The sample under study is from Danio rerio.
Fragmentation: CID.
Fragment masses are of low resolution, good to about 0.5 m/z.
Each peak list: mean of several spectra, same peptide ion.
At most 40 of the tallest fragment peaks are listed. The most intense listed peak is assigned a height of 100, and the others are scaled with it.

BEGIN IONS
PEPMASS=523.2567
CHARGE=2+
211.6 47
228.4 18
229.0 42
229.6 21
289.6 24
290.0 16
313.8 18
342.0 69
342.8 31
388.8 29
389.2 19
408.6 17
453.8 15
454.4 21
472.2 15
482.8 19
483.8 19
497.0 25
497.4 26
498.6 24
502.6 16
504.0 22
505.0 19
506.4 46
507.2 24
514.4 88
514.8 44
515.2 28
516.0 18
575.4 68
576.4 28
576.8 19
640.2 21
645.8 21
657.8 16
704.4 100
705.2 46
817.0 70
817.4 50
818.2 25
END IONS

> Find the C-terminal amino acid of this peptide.
It is arginine (R).

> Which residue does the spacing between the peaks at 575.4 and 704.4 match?
The observed gap, 129.0, agrees with the residue mass of glutamate (E), 129.0.

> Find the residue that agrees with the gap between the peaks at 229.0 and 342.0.
A residue mass of 113.1, that of leucine or isoleucine (L/I), matches the observed gap of 113.0.

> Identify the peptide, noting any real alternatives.
NNIEWVDR
How sure: 0.99

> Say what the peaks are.
b2 229.0
y2 290.0
b3 342.0
y3 389.2
prec-H2O^2+ 514.4
y4 575.4
y4 isotope 576.4
b5-NH3 640.2
y5 704.4
y6 817.0